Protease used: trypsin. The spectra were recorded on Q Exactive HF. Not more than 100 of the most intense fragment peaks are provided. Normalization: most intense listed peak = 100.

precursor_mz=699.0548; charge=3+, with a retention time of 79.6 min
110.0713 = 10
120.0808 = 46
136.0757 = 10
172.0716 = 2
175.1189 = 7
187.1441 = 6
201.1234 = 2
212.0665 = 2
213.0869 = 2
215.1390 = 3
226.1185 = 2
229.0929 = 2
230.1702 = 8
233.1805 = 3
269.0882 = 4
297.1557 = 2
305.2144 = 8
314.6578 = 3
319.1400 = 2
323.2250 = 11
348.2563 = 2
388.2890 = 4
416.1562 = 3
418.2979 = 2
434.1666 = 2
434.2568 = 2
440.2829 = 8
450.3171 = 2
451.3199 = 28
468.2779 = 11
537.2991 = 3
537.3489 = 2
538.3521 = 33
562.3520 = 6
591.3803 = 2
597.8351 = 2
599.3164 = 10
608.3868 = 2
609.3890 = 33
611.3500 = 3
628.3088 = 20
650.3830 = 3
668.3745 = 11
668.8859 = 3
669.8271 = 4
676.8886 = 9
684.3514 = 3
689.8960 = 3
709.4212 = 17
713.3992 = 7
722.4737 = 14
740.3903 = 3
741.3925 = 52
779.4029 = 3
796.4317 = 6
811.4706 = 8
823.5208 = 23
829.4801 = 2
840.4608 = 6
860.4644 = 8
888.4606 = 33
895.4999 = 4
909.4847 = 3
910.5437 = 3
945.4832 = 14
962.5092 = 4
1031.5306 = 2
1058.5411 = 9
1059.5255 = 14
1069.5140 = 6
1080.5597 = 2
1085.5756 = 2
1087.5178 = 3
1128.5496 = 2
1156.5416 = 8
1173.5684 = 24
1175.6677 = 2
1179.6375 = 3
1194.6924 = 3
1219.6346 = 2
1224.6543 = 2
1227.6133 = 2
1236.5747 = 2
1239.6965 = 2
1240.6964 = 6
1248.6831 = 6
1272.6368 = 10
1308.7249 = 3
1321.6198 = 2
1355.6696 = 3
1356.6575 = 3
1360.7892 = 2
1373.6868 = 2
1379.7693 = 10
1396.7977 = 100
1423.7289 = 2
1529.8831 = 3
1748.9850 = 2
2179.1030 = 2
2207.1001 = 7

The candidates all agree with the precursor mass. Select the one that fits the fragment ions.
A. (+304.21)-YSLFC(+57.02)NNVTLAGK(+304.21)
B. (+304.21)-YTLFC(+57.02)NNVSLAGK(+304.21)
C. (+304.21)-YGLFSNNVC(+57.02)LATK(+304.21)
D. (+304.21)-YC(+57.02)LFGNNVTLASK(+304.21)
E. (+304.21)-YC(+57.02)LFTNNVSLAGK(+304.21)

Answer: D
The b and y ions that match come to 2 for A, 3 for B, 2 for C, 14 for D and 5 for E.

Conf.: 99%
Assigned peaks: y1 451.3199 | y2 538.3521 | y3 609.3890 | y4 722.4737 | y5 823.5208 | b1 468.2779 | b2 628.3088 | b3 741.3925 | b4 888.4606 | b5 945.4832 | b6 1059.5255 | b7 1173.5684 | b8 1272.6368 | b9 1373.6868 | y3-H2O 591.3803 | y10-H2O²⁺ 668.8859 | b7-NH3 1156.5416 | b9-H2O 1355.6696 | b9-NH3 1356.6575 | a1 440.2829 | a3 713.3992 | a4 860.4644 | a6 1031.5306 | int. GN 172.0716 | int. TL-CO 187.1441 | int. VT 201.1234 | int. TL 215.1390 | int. NN 229.0929 | int. FGN 319.1400 | imm(F) 120.0808 | imm(Y) 136.0757 | tag ion 305.2144